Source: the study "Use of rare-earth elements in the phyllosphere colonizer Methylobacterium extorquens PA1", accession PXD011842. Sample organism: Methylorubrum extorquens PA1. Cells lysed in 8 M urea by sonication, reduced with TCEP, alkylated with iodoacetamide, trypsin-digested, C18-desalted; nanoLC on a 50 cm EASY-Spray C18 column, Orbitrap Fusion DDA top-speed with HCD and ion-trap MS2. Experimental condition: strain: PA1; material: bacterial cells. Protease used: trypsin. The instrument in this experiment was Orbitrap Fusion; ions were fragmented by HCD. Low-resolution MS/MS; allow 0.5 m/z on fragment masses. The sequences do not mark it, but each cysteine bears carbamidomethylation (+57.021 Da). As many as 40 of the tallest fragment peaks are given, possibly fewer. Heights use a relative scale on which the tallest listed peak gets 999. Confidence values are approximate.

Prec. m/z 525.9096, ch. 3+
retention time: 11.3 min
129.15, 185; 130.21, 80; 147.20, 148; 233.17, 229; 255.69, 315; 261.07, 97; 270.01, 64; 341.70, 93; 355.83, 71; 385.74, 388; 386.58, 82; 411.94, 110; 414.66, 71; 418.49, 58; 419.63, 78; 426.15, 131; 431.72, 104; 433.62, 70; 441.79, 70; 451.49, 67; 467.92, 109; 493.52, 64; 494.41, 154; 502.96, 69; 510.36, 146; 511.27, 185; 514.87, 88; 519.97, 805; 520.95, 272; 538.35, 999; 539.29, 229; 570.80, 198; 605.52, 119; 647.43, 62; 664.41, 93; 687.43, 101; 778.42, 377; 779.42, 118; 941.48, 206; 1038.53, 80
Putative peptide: MRLHPYNNNCEK, 0.99
Modified residues: only the fixed ones | Chemical formula: C65H102N22O20S2 | Error: -0.8 ppm
Interpreted peaks:
y1-H2O: 129.15
y1: 147.20
b4^2+: 270.01
a4: 510.36
b4: 538.35
b4 isotope: 539.29
b9^2+: 570.80
y5-NH3: 647.43
y5: 664.41
y6: 778.42
y6 isotope: 779.42
y7: 941.48
y8: 1038.53